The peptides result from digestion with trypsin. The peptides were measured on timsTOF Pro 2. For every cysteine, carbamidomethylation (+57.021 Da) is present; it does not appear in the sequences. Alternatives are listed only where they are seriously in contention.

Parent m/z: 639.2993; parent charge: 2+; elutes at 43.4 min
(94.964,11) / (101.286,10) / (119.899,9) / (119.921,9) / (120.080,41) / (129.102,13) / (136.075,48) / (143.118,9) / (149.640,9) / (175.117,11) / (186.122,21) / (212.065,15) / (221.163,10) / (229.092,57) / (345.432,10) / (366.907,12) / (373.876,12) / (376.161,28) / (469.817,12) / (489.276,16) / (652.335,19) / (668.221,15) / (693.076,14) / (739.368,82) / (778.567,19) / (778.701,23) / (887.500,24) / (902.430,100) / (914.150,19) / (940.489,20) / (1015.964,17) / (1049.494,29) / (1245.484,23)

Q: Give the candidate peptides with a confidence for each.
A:
#1 NNFYSYVGGTR - 0.99

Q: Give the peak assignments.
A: 175.117: y1, 489.276: y5, 652.335: y6, 739.368: y7, 902.430: y8, 1049.494: y9, 229.092: b2, 376.161: b3, 212.065: b2-NH3, 120.080: imm(F), 136.075: imm(Y)

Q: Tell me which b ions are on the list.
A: b2 and b3.

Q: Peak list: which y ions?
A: y1, y5, y6, y7, y8 and y9.

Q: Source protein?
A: Uncharacterized protein (GSPATT00016573001, A0DFE3), residues 4 to 14 (other genes whose proteins hold it: 3).